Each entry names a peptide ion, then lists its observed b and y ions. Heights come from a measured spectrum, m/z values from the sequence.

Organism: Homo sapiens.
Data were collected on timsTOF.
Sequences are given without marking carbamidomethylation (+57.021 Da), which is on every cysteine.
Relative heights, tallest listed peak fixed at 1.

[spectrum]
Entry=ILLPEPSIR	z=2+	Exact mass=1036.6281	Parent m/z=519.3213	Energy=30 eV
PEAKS
{227.175, 0.259} [b2];
{340.259, 0.199} [b3];
{375.235, 0.338} [y3];
{472.288, 0.286} [y4];
{601.330, 0.350} [y5];
{698.383, 1.000} [y6];
{811.467, 0.410} [y7];
{924.551, 0.320} [y8]

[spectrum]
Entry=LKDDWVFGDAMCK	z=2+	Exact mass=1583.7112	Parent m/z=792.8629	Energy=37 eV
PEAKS
{242.186, 0.226} [b2];
{307.143, 0.362} [y2];
{357.213, 0.311} [b3];
{438.184, 0.616} [y3];
{472.240, 1.000} [b4];
{509.221, 0.644} [y4];
{624.248, 0.367} [y5];
{658.320, 0.531} [b5];
{681.269, 0.791} [y6];
{757.388, 0.729} [b6];
{828.338, 0.503} [y7];
{904.456, 0.260} [b7];
{927.406, 0.271} [y8];
{961.478, 0.401} [b8];
{1076.505, 0.446} [b9];
{1113.486, 0.362} [y9];
{1228.513, 0.215} [y10];
{1278.582, 0.390} [b11];
{1343.539, 0.627} [y11]

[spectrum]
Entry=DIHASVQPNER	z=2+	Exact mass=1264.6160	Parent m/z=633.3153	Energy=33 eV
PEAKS
{366.177, 0.570} [b3];
{418.204, 0.396} [y3];
{437.214, 0.416} [b4];
{515.257, 0.420} [y4];
{524.246, 0.498} [b5];
{623.315, 0.324} [b6];
{643.316, 0.526} [y5];
{742.384, 0.280} [y6];
{751.373, 0.203} [b7];
{829.416, 0.386} [y7];
{900.453, 1.000} [y8];
{962.469, 0.213} [b9];
{1037.512, 0.198} [y9]